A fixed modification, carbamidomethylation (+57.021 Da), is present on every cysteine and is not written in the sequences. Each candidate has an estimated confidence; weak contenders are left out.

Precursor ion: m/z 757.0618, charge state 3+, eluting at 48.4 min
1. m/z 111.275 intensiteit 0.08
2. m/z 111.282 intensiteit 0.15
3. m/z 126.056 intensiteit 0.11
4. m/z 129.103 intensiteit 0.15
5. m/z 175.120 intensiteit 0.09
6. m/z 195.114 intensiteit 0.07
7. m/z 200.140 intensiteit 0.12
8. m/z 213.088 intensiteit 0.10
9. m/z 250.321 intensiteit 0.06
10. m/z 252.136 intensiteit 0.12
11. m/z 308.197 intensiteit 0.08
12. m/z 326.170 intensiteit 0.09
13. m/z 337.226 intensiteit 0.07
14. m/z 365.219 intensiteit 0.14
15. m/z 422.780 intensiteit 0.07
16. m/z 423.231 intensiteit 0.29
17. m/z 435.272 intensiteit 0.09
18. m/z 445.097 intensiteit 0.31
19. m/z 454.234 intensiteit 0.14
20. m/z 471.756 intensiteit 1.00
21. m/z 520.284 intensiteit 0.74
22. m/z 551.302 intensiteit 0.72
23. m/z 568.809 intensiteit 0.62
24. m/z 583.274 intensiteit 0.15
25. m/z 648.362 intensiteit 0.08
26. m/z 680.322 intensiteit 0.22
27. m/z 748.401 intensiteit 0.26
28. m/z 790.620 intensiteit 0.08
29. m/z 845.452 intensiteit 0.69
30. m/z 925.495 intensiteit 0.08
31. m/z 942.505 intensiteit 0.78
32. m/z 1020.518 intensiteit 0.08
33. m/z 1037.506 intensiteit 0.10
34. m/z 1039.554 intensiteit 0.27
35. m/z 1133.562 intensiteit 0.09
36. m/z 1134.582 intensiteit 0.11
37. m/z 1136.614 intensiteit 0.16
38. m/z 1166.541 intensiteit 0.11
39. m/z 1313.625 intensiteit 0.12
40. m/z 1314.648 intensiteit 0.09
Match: GPPLWPDLQEPPPPGTSSQIR, 99%
Monoisotopic mass: 2268.1539 Da
Intensity explained: 76%
Protein: Golgi-associated RAB2 interactor protein 5A (GARIN5A, Q6IPT2)
Marked peaks: 175.120 -> y1 | 195.114 -> internal-PP | 213.088 -> internal-PD | 252.136 -> b3 | 308.197 -> internal-PPL | 326.170 -> internal-PDL | 337.226 -> a4 | 365.219 -> b4 | 423.231 -> y8++ | 454.234 -> internal-PDLQ | 471.756 -> y9++ | 520.284 -> y10++ | 551.302 -> b5 | 568.809 -> y11++ | 583.274 -> internal-PDLQE | 648.362 -> b6 | 748.401 -> y7 | 845.452 -> y8 | 942.505 -> y9 | 1039.554 -> y10 | 1133.562 -> b10 | 1136.614 -> y11

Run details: The sample under study is from Homo sapiens. The peptides result from digestion with trypsin. Fragmentation technique: HCD.